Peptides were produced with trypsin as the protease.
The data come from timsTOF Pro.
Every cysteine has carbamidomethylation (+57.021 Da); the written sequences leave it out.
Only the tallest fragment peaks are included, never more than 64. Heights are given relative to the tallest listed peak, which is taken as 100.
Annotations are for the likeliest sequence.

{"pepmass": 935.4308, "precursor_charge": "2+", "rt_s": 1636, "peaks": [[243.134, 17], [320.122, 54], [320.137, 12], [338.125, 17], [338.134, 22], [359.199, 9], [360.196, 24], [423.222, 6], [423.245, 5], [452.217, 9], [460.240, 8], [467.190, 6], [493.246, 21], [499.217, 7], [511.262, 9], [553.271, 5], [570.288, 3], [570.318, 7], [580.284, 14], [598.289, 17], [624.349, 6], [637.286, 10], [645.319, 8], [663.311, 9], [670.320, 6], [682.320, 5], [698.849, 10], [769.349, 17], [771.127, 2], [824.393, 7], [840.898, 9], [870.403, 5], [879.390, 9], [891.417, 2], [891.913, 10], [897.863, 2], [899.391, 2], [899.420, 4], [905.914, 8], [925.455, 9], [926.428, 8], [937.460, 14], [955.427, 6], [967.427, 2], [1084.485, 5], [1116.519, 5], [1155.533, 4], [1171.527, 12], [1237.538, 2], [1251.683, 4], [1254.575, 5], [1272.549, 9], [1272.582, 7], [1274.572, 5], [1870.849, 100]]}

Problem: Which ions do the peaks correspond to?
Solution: 359.199 y3 +PDK | 553.271 y5 +GH | 682.320 y6 +E | 769.349 y7 +S | 1084.485 y10 +ESV | 1171.527 y11 +S | 1272.582 y12 +T | 891.913 y16^2 | 338.134 b3 +SSY | 598.289 b5 +LF | 1254.575 y12-18 | 320.122 b3-18 | 580.284 b5-18 | 926.428 precursor-18^2

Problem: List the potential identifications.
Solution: SSYLFTSESVSEGHPDK
Match probability: 0.99

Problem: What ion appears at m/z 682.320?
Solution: Identity of m/z 682.320: y6 - the last 6 residues (EGHPDK), charge 1+.